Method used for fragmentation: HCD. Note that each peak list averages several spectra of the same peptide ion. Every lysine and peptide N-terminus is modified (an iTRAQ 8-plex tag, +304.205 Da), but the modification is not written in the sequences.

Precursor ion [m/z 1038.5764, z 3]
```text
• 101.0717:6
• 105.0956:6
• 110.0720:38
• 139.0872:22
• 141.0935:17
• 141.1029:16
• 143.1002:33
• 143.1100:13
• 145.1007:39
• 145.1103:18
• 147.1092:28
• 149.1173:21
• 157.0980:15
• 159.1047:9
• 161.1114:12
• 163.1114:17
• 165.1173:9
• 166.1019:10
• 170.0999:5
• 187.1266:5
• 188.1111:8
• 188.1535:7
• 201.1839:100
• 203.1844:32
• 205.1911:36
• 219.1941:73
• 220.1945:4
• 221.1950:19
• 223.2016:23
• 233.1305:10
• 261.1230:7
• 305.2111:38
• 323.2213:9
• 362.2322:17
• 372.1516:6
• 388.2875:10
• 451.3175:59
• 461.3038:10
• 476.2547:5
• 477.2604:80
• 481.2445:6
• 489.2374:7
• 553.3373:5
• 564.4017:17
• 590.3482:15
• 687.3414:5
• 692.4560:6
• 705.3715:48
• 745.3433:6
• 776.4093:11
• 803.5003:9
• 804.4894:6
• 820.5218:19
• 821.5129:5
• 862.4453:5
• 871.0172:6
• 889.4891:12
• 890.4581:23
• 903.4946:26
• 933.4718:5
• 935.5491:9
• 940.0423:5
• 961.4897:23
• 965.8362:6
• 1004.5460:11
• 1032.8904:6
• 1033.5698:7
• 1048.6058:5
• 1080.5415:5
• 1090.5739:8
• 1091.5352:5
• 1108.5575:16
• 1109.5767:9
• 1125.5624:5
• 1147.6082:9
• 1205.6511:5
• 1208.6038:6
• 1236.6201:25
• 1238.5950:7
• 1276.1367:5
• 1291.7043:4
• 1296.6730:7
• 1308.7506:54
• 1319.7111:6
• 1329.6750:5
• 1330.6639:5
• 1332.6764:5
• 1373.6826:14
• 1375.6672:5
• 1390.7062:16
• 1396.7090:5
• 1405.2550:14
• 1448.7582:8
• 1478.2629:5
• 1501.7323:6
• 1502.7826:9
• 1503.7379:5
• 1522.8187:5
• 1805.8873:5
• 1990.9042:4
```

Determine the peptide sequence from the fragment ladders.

Since the precursor at m/z 1038.5764 has charge 3+, its neutral mass is 3112.707 Da.

y series, reading in from the C-terminus, initial value water plus a proton (19.018):
y1 451.3175: +432.2997 = K(+304.21)
y2 564.4017: +113.0842 = L/I
y3 692.4560: +128.0543 = Q
y4 820.5218: +128.0658 = Q
y5 935.5491: +115.0273 = D
y? 1308.7506: +373.2015 = an unread stretch
Last y ion to whole peptide (MH+): 1804.96 = an unread stretch

b ladder from the N-terminus, baseline proton = 1.007:
b1 362.2322: +361.2249 = G with the terminal +304.21
b2 477.2604: +115.0282 = D
b3 590.3482: +113.0878 = L/I
b4 705.3715: +115.0233 = D
b5 776.4093: +71.0378 = A
b6 890.4581: +114.0488 = N
b7 961.4897: +71.0316 = A
b8 1108.5575: +147.0678 = F
b9 1236.6201: +128.0626 = Q
b10 1373.6826: +137.0625 = H

The complement of y 1308.7506 lies 432.29 from b 1373.6826: K(+304.21)

Putting the steps together: GDLDANAFQHK{373.2015}DQQLK. This is not a full sequence. Mass does not tell L from I, so L stands for either.

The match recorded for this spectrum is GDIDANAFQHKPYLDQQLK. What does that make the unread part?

373.2015: PYL, 373.200 by calculation
Calculated mass 3112.707 Da; observed 3112.707 Da.

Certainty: 99%
Peak assignments:
451.32 → y1
564.40 → y2
692.46 → y3
820.52 → y4
935.55 → y5
1308.75 → y8
871.02 → y9++
362.23 → b1
477.26 → b2
590.35 → b3
705.37 → b4
776.41 → b5
890.46 → b6
961.49 → b7
1108.56 → b8
1236.62 → b9
1373.68 → b10
687.34 → b10++
903.49 → b11++
1147.61 → b15++
803.50 → y4-NH3
1291.70 → y8-NH3
1091.54 → b8-NH3
862.45 → a6
1032.89 → prec-NH3+++
372.15 → int. DQQ
489.24 → int. PYLD
745.34 → int. PYLDQQ
101.07 → immonium Q
110.07 → immonium H
305.21 → cleaved tag
821.51 → y4 isotope
1109.58 → b8 isotope